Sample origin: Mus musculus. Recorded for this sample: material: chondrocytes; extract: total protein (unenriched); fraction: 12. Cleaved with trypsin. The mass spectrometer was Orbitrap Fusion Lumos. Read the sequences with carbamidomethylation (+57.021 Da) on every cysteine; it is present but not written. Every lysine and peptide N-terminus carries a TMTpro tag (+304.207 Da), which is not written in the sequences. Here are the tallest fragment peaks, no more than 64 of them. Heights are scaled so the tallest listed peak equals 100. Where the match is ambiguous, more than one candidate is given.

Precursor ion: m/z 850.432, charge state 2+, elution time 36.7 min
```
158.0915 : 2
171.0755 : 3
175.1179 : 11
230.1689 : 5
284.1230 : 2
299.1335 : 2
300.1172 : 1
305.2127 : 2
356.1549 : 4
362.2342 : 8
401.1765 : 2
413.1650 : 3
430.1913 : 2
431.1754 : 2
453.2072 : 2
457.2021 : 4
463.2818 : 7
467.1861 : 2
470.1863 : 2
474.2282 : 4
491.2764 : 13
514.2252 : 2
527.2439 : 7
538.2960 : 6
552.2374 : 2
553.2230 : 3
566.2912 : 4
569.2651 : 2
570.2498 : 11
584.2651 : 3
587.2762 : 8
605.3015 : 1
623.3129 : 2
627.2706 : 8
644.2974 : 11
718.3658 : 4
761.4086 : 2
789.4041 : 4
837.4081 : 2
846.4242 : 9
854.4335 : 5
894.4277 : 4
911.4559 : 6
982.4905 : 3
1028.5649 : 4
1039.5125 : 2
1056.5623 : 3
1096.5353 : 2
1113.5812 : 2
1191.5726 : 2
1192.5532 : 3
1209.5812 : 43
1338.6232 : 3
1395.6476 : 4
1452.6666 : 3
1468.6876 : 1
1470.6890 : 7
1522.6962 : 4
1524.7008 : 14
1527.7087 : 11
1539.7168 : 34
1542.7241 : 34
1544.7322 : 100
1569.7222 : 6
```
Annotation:
m/z 158.09: y1-NH3
m/z 175.12: y1
m/z 284.12: internal GP[Oxidation]P[Oxidation]
m/z 299.13: internal P[Oxidation]GGA
m/z 300.12: internal EP[Oxidation]G
m/z 305.21: whole tag
m/z 356.15: internal P[Oxidation]GGAG
m/z 362.23: b1
m/z 413.17: internal P[Oxidation]P[Oxidation]GE
m/z 453.21: internal P[Oxidation]GGAGP
m/z 457.20: y4-NH3
m/z 463.28: a2
m/z 474.23: y4
m/z 491.28: b2
m/z 569.27: y5-H2O
m/z 570.25: y5-NH3
m/z 587.28: y5
m/z 627.27: y6-NH3
m/z 644.30: y6
m/z 718.37: b5
m/z 761.41: a6
m/z 789.40: b6
m/z 837.41: y8-NH3
m/z 846.42: b7
m/z 854.43: y8
m/z 894.43: y9-NH3
m/z 911.46: y9
m/z 982.49: y10
m/z 1028.56: a9
m/z 1039.51: y11
m/z 1056.56: b9
m/z 1096.54: y12
m/z 1113.58: b10
m/z 1191.57: y13-H2O
m/z 1192.55: y13-NH3
m/z 1209.58: y13
m/z 1338.62: y14
Top hit: GEP[Oxidation]GGAGPIGP[Oxidation]P[Oxidation]GER
Chance of being right: 75%
Lower-ranked matches: another sequence or form (confidence 25%)
Precursor neutral mass: 1698.849 Da